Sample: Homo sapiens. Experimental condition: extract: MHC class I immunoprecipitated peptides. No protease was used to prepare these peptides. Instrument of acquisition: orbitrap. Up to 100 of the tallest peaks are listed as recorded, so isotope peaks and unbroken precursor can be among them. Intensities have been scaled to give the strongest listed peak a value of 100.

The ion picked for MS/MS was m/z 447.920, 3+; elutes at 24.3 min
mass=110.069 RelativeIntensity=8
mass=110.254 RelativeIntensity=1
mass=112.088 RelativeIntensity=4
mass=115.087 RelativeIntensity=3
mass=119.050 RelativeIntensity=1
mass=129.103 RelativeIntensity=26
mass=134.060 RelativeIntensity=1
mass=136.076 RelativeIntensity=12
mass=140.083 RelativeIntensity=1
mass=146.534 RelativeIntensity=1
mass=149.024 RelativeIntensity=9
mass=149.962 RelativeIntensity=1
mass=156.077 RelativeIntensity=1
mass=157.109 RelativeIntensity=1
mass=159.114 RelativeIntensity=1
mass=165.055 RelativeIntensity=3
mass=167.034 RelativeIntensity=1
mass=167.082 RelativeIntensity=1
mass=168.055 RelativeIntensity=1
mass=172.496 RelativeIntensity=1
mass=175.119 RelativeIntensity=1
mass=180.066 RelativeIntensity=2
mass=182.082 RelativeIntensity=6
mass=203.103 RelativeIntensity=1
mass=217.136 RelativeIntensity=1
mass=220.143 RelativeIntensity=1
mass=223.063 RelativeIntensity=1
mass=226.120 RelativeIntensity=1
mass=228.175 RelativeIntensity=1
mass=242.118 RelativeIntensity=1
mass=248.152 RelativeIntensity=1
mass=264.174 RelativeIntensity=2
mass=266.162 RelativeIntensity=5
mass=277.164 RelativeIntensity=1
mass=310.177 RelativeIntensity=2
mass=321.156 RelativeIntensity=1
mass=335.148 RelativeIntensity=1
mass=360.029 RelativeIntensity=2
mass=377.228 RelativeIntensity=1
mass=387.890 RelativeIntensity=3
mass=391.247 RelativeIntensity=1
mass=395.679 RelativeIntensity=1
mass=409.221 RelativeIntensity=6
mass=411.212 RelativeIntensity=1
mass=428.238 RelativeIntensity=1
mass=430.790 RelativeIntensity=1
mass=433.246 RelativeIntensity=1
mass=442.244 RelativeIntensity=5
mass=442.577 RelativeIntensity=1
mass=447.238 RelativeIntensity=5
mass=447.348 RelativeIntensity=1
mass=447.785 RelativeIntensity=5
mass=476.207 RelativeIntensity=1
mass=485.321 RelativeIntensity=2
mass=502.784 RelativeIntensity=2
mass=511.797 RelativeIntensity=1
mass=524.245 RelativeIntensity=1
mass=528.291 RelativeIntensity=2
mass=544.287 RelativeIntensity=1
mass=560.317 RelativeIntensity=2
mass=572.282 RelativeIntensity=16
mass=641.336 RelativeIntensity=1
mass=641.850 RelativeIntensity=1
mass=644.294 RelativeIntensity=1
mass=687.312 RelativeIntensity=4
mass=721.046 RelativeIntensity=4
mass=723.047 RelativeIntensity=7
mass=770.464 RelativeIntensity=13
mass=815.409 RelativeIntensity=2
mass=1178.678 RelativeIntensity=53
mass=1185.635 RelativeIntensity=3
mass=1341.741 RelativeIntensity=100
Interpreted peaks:
mz,ion
182.082,y1+ +Y
409.221,y3+ +AR
572.282,y4+ +Y
687.312,y5+ +D
815.409,y6+ +K
1185.635,y9+ +TLR
264.174,b4++
770.464,b6+ +KD
502.784,b8++ +YA
321.156,y2-NH3+
335.148,y5-H2O++
377.228,b6-NH3++
442.244,precursor-NH3+++
1341.741,precursor+
112.088,R-NH3 immonium
136.076,Y immonium
442.577,precursor-NH3+++ 13C
Possible peptides:
1. RTLRKDYARY: 99%
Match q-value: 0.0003
Source protein: Transmembrane 9 superfamily member 3 (TM9SF3, Q9HD45)